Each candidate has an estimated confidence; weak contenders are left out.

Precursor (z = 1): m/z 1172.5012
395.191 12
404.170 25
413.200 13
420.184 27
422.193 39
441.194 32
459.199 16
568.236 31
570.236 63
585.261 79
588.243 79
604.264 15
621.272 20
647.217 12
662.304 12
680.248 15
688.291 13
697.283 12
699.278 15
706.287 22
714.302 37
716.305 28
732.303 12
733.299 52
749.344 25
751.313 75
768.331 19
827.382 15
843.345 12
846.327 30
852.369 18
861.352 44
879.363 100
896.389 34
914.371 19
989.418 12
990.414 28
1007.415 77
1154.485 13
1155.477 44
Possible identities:
1. EESLEYQQF | 0.99
PTMs: none
Elemental formula: C52H73N11O20
Calculated monoisotopic mass: 1171.5033 Da
Error: -8.0 ppm
Share of listed intensity explained: 71%
Bond coverage: 6 of 8
Observed mass: 1171.494 Da
Order not fixed by the main ion series: E1-S3
Peak labels:
395.191 12 ?
404.170 25 ?
413.200 13 ?
420.184 27 internal YQQ
422.193 39 y3+
441.194 32 b4-H2O+
459.199 16 b4+
568.236 31 y4-NH3+
570.236 63 b5-H2O+
585.261 79 y4+
588.243 79 b5+
604.264 15 ?
621.272 20 ?
647.217 12 ?
662.304 12 ?
680.248 15 ?
688.291 13 ?
697.283 12 y5-NH3+
699.278 15 ?
706.287 22 ?
714.302 37 y5+
716.305 28 ?
732.303 12 ?
733.299 52 b6-H2O+
749.344 25 ?
751.313 75 b6+
768.331 19 ?
827.382 15 y6+
843.345 12 ?
846.327 30 ?
852.369 18 ?
861.352 44 b7-H2O+
879.363 100 b7+
896.389 34 y7-H2O+
914.371 19 ?
989.418 12 b8-H2O+
990.414 28 ?
1007.415 77 b8+
1154.485 13 p-H2O+
1155.477 44 p-NH3+

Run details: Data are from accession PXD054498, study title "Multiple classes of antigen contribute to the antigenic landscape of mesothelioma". Sample origin: Homo sapiens. Sample conditions: material: pleural effusion cells; clinical group: epithelioid malignant pleural mesothelioma; extract: HLA class I peptides (W6/32 immunoprecipitation). The analysis was done without digesting the sample with a protease. MS/MS acquired on Bruker Daltonics timsTOF series.